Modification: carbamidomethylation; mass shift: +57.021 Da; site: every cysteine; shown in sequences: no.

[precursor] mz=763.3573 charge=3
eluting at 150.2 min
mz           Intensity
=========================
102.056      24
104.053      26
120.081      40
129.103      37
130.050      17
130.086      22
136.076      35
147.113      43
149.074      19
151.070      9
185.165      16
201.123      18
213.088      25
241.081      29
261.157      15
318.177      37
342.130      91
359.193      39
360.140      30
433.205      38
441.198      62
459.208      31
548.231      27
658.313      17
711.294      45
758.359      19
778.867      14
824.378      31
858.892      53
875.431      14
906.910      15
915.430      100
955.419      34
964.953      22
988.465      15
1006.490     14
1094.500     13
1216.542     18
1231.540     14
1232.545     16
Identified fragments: 147.113 [y1 +K]; 261.157 [y2 +N]; 318.177 [y3 +G]; 433.205 [y4 +D]; 548.231 [y5 +D]; 711.294 [y6 +Y]; 824.378 [y7 +L]; 955.419 [y8 +M]; 778.867 [y14++]; 858.892 [y15++ +C]; 915.430 [y16++ +I]; 130.050 [b1 +(ac)-S]; 360.140 [b3 +ET]; 459.208 [b4 +V]; 129.103 [y1-H2O]; 130.086 [y1-NH3]; 906.910 [y16-NH3++]; 1006.490 [y18-H2O++]; 241.081 [b2-H2O]; 342.130 [b3-H2O]; 441.198 [b4-H2O]; 658.313 [b12-H2O++]; 102.056 [a1]; 201.123 [internal-TV]; 104.053 [immonium M]; 136.076 [immonium Y]
Sequences that fit:
1. (ac)-SETVICSSRATVMLYDDGNK (prob. 99%)
Elemental formula: C94H154N26O36S2; Matched intensity: 77%; Protein match: Vasodilator-stimulated phosphoprotein (VASP, P50552); Location: 2-21; Organism: Homo sapiens; Observed mass: 2287.050 Da; Stretches of unproven order: E2-T3, S7-V12

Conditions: The sample comes from Homo sapiens. The protein sample was treated with trypsin for digestion. Frag. method: HCD.